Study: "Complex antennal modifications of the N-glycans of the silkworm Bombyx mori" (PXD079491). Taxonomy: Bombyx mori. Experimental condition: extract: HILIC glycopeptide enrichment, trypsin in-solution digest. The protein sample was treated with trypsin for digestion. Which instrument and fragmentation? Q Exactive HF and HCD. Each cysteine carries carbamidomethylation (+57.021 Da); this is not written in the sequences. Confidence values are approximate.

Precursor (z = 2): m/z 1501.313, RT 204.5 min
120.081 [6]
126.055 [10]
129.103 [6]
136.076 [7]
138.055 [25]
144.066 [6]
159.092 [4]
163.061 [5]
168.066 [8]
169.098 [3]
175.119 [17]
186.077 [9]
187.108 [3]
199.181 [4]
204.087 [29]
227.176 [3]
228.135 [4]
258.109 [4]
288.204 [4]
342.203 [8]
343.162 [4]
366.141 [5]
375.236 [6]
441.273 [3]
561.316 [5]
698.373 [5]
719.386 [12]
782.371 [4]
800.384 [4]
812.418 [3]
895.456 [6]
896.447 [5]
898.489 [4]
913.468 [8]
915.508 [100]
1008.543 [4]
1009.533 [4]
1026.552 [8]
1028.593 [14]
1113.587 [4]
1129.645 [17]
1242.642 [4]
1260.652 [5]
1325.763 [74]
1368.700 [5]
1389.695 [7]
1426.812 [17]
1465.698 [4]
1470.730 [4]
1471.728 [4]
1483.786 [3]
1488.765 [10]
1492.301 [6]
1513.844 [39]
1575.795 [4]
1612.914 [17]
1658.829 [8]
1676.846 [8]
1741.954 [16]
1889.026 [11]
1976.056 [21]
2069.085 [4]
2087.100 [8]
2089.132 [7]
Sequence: LIDVQENTLSFEVSTPVTLPVGTWSLR (99%)
Modifications: none
Chemical formula: C136H217N33O43
Monoisotopic mass: 3000.5808 Da
Explained intensity: 80%
Bond coverage: 21 of 26
Organism: Bombyx mori
Neutral mass: 3000.611 Da
Residues the ladder does not order: Q5-E6, P16-V17, P20-V21, G22-T23
Matched peaks:
915.508 y8
1325.763 y12
1513.844 y14
1976.056 y18
1426.812 y13
1612.914 y15
175.119 y1
1129.645 y10
1741.954 y16
1028.593 y9
719.386 y6
1889.026 y17
1488.765 b13
342.203 b3
1658.829 b15-H2O
913.468 b8
2087.100 b19
1026.552 b9
1676.846 b15
2089.132 y19
1389.695 b12
375.236 y3
1492.301 precursor-H2O^2+
895.456 b8-H2O
120.081 imm(F)
896.447 b8-NH3
698.373 b6
1260.652 b11
561.316 y4
1471.728 b13-NH3
258.109 internal QE
1008.543 b9-H2O
1009.533 b9-NH3
1113.587 b10
343.162 internal DVQ
288.204 y2
199.181 a2
2069.085 b19-H2O
898.489 y8-NH3
159.092 imm(W)
1575.795 b14
228.135 internal VQ
1242.642 b11-H2O
812.418 b7
441.273 b4
227.176 b2
187.108 internal VS
169.098 internal VS-H2O